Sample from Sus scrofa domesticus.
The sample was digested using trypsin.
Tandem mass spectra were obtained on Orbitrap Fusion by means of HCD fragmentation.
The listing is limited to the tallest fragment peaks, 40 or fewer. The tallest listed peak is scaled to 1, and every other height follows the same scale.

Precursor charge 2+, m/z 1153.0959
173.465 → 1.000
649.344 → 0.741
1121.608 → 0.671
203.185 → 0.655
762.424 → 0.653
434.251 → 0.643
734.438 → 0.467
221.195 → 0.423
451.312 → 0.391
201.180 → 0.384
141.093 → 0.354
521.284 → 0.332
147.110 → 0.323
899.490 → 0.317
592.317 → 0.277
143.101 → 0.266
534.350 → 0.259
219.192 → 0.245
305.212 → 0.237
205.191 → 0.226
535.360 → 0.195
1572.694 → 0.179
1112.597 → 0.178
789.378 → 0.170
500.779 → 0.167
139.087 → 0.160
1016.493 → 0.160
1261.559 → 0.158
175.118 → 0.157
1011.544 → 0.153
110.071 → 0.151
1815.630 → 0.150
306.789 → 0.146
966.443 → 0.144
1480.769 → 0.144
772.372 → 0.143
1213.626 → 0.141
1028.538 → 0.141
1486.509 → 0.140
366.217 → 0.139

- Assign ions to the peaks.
  451.312 (y(1)) | 772.372 (y(10)²⁺) | 434.251 (b(1)) | 521.284 (b(2)) | 592.317 (b(3)) | 649.344 (b(4)) | 762.424 (b(5)) | 899.490 (b(6)) | 1028.538 (b(7)) | 534.350 (y(2)-CH4SO) | 789.378 (b(12)-NH3²⁺) | 110.071 (H immonium) | 305.212 (whole tag)

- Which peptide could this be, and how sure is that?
  1. (+304.21)-ESAGIHETTYNSIM(+15.99)K(+304.21), probability 0.99

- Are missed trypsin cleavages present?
  Missed sites: 0.

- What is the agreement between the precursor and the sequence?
  The expected m/z is 1153.1013, making the error -4.7 ppm.